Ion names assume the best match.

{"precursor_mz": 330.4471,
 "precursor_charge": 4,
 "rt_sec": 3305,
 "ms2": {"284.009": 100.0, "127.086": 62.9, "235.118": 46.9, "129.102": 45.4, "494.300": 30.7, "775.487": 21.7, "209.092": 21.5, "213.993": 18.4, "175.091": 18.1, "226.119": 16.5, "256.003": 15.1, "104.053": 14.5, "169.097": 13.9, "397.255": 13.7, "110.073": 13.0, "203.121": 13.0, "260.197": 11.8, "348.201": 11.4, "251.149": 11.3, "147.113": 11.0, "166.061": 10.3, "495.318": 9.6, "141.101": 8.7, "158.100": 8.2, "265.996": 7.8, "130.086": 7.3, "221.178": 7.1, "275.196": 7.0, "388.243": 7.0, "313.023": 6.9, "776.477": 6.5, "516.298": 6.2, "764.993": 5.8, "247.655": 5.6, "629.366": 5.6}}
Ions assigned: 147.113 is y1; 260.197 is y2; 397.255 is y3; 494.300 is y4; 247.655 is y4^2; 775.487 is y7; 388.243 is y7^2; 129.102 is y1-H2O; 130.086 is y1-NH3; 175.091 is a2; 348.201 is int LPH; 104.053 is M immonium; 110.073 is H immonium
Assignment: AMVNKPALPHLK 90%
Precursor mass error: +0.1 ppm
Protein match: Elongation factor Ts (tsf, Q04HW4)
Protein positions: 221-232
Protein's organism: Streptococcus pneumoniae
Precursor neutral mass: 1317.759 Da

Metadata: Species in the dataset: Streptococcus pneumoniae TIGR4 and Streptococcus pneumoniae D39. Filtered lysates separated on Superdex 75 SEC; fractions 4-5 concentrated (10 kDa cutoff), run on 12% SDS-PAGE, Coomassie-stained bands excised and trypsin-digested; LC-MS/MS on Q Exactive HF. Conditions of this sample: strain: D39; genotype: wild type; material: cell lysate; extract: size-exclusion fractions 4-5, >10 kDa, SDS-PAGE band. Protein digestion was performed with trypsin. Analysis was carried out on Q Exactive HF.